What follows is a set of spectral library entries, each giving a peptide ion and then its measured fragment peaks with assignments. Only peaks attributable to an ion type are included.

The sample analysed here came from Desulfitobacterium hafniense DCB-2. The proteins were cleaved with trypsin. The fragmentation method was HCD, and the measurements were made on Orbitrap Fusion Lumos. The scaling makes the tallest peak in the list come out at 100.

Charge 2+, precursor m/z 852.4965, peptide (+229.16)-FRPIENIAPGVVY
m/z: 155.083, RelativeIntensity: 57, ann: internal-PG
m/z: 182.083, RelativeIntensity: 12, ann: y1
m/z: 226.121, RelativeIntensity: 10, ann: internal-APG
m/z: 230.172, RelativeIntensity: 18, ann: tag ion
m/z: 254.152, RelativeIntensity: 54, ann: internal-PGV
m/z: 281.152, RelativeIntensity: 10, ann: y2
m/z: 353.221, RelativeIntensity: 10, ann: internal-PGVV
m/z: 485.276, RelativeIntensity: 5, ann: b6-NH3++
m/z: 493.789, RelativeIntensity: 52, ann: b6++
m/z: 516.318, RelativeIntensity: 8, ann: b2-NH3
m/z: 533.343, RelativeIntensity: 8, ann: b2
m/z: 534.296, RelativeIntensity: 5, ann: y5
m/z: 550.332, RelativeIntensity: 32, ann: b7++
m/z: 585.850, RelativeIntensity: 57, ann: b8++
m/z: 634.377, RelativeIntensity: 7, ann: b9++
m/z: 662.888, RelativeIntensity: 41, ann: b10++
m/z: 712.422, RelativeIntensity: 6, ann: b11++
m/z: 726.457, RelativeIntensity: 7, ann: b4-NH3
m/z: 844.532, RelativeIntensity: 5, ann: a5
m/z: 855.500, RelativeIntensity: 13, ann: b5-NH3
m/z: 872.526, RelativeIntensity: 14, ann: b5
m/z: 958.573, RelativeIntensity: 12, ann: a6
m/z: 969.543, RelativeIntensity: 21, ann: b6-NH3
m/z: 986.569, RelativeIntensity: 46, ann: b6
m/z: 1071.659, RelativeIntensity: 63, ann: a7
m/z: 1082.627, RelativeIntensity: 16, ann: b7-NH3
m/z: 1099.654, RelativeIntensity: 23, ann: b7
m/z: 1142.696, RelativeIntensity: 100, ann: a8
m/z: 1153.664, RelativeIntensity: 10, ann: b8-NH3
m/z: 1170.691, RelativeIntensity: 54, ann: b8
m/z: 1296.771, RelativeIntensity: 13, ann: a10
m/z: 1324.766, RelativeIntensity: 30, ann: b10
m/z: 1395.839, RelativeIntensity: 46, ann: a11
m/z: 1423.831, RelativeIntensity: 4, ann: b11
Estimated confidence: very strong

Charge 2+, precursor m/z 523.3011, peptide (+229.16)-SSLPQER
m/z: 102.056, RelativeIntensity: 15, ann: Imm-E
m/z: 112.088, RelativeIntensity: 19, ann: Imm-R-NH3
m/z: 158.094, RelativeIntensity: 19, ann: y1-NH3
m/z: 175.121, RelativeIntensity: 76, ann: y1
m/z: 230.172, RelativeIntensity: 82, ann: tag ion
m/z: 289.210, RelativeIntensity: 16, ann: a1
m/z: 317.206, RelativeIntensity: 13, ann: b1
m/z: 355.165, RelativeIntensity: 17, ann: internal-PQE
m/z: 404.238, RelativeIntensity: 40, ann: b2
m/z: 489.330, RelativeIntensity: 25, ann: a3
m/z: 512.252, RelativeIntensity: 33, ann: y4-NH3
m/z: 517.323, RelativeIntensity: 100, ann: b3
m/z: 529.278, RelativeIntensity: 17, ann: y4
m/z: 642.359, RelativeIntensity: 16, ann: y5
m/z: 729.392, RelativeIntensity: 18, ann: y6
m/z: 742.438, RelativeIntensity: 20, ann: b5
Estimated confidence: strong

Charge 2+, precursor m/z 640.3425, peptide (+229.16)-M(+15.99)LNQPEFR
m/z: 112.088, RelativeIntensity: 6, ann: Imm-R-NH3
m/z: 120.082, RelativeIntensity: 23, ann: Imm-F
m/z: 158.094, RelativeIntensity: 19, ann: y1-NH3
m/z: 175.121, RelativeIntensity: 59, ann: y1
m/z: 230.172, RelativeIntensity: 86, ann: tag ion
m/z: 305.164, RelativeIntensity: 28, ann: y2-NH3
m/z: 322.190, RelativeIntensity: 91, ann: y2
m/z: 374.175, RelativeIntensity: 7, ann: internal-PEF
m/z: 377.209, RelativeIntensity: 8, ann: b1
m/z: 426.296, RelativeIntensity: 17, ann: b2-CH4SO
m/z: 531.261, RelativeIntensity: 33, ann: y4-NH3
m/z: 540.340, RelativeIntensity: 43, ann: b3-CH4SO
m/z: 548.288, RelativeIntensity: 25, ann: y4
m/z: 604.339, RelativeIntensity: 6, ann: b3
m/z: 608.344, RelativeIntensity: 100, ann: precursor-CH4SO++
m/z: 668.399, RelativeIntensity: 58, ann: b4-CH4SO
m/z: 676.347, RelativeIntensity: 6, ann: y5
m/z: 732.397, RelativeIntensity: 9, ann: b4
m/z: 773.364, RelativeIntensity: 8, ann: y6-NH3
m/z: 790.391, RelativeIntensity: 18, ann: y6
m/z: 894.496, RelativeIntensity: 26, ann: b6-CH4SO
m/z: 903.476, RelativeIntensity: 29, ann: y7
Estimated confidence: very strong

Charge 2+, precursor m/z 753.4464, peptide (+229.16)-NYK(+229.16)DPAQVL
m/z: 230.172, RelativeIntensity: 33, ann: tag ion
m/z: 297.158, RelativeIntensity: 6, ann: internal-PAQ
m/z: 316.221, RelativeIntensity: 4, ann: a1
m/z: 344.216, RelativeIntensity: 16, ann: b1
m/z: 473.297, RelativeIntensity: 4, ann: internal-K(+229.16)D
m/z: 479.286, RelativeIntensity: 8, ann: a2
m/z: 481.775, RelativeIntensity: 3, ann: b4-NH3++
m/z: 490.289, RelativeIntensity: 100, ann: b4++
m/z: 507.281, RelativeIntensity: 9, ann: b2
m/z: 538.816, RelativeIntensity: 7, ann: b5++
m/z: 574.335, RelativeIntensity: 22, ann: b6++
m/z: 636.362, RelativeIntensity: 6, ann: internal-YK(+229.16)D
m/z: 638.365, RelativeIntensity: 24, ann: b7++
m/z: 836.547, RelativeIntensity: 2, ann: a3
m/z: 864.542, RelativeIntensity: 3, ann: b3
m/z: 962.540, RelativeIntensity: 4, ann: b4-NH3
m/z: 979.570, RelativeIntensity: 15, ann: b4
m/z: 1119.668, RelativeIntensity: 5, ann: a6
m/z: 1147.662, RelativeIntensity: 4, ann: b6
Estimated confidence: very strong